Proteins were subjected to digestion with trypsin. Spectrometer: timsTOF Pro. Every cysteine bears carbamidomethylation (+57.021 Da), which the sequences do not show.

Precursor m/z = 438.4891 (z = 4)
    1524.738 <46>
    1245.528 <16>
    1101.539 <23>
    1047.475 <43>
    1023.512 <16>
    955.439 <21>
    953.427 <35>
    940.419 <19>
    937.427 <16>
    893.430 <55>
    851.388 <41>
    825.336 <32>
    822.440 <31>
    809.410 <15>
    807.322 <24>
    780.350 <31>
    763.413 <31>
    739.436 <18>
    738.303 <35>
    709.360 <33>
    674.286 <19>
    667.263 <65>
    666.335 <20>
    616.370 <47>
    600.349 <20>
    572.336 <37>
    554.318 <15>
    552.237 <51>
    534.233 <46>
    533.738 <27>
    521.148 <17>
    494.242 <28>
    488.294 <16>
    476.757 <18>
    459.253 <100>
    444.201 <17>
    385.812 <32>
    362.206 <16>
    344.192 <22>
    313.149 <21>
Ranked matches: {"LIDEHGLDASKIPGTGK": "90%"}
Modified residues: none | Intensity explained: 19% | Backbone bonds with an ion: 3 of 16 | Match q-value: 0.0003 | Order not shown by the fragments: L1-D8, A9-K11, P13-K17
Ion assignments:
313.149	internal PGTG
344.192	y4-H2O
459.253	y5
572.336	y6
893.430	b8